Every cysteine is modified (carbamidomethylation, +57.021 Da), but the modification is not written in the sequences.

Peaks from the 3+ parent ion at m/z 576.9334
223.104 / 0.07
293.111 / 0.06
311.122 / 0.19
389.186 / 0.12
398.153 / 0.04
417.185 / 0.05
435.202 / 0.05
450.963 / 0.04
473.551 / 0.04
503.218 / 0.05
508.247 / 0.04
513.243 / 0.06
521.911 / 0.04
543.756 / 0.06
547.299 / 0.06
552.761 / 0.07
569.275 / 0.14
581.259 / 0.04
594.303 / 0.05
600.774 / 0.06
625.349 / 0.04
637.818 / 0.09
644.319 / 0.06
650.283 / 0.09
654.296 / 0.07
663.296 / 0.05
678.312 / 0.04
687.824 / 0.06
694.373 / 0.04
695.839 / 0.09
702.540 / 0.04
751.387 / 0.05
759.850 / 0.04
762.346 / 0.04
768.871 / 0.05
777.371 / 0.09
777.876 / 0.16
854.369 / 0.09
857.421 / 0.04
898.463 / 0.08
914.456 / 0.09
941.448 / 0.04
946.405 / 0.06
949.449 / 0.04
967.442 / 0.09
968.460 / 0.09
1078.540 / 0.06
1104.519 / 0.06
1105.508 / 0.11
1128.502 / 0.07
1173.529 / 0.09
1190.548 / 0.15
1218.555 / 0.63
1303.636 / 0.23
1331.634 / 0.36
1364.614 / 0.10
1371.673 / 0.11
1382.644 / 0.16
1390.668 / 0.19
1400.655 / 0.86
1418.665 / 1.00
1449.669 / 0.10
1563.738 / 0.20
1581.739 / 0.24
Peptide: GSKDDFGFIHNLSYE
Certainty: almost certain
Formula: C78H109N19O26
Calculated mass: 1727.7791 Da
Error: -0.4 ppm
Intensity explained: 55%
Taxon: Caulobacter vibrioides
Neutral mass: 1727.778 Da
Order not shown by the fragments: G1-D5, G7-F8
Peak identities:
- b13, 1418.67
- b13-H2O, 1400.66
- b11, 1218.56
- b12, 1331.63
- b14, 1581.74
- b14-H2O, 1563.74
- y2, 311.12
- b6, 650.28
- b9, 967.44
- b8, 854.37
- b10++, 552.76
- b11-H2O++, 600.77
- y2-H2O, 293.11
- b10-H2O++, 543.76
- b10, 1104.52
- b5, 503.22
- b9-H2O, 949.45
- y6, 762.35
- y7-H2O, 857.42
- y3, 398.15

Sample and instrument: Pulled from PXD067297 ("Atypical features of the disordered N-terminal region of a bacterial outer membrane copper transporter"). Taxonomy: Caulobacter vibrioides NA1000. The sample: strain: NA1000; medium: PYE. The protein sample was treated with trypsin for digestion. The instrument in this experiment was timsTOF Pro.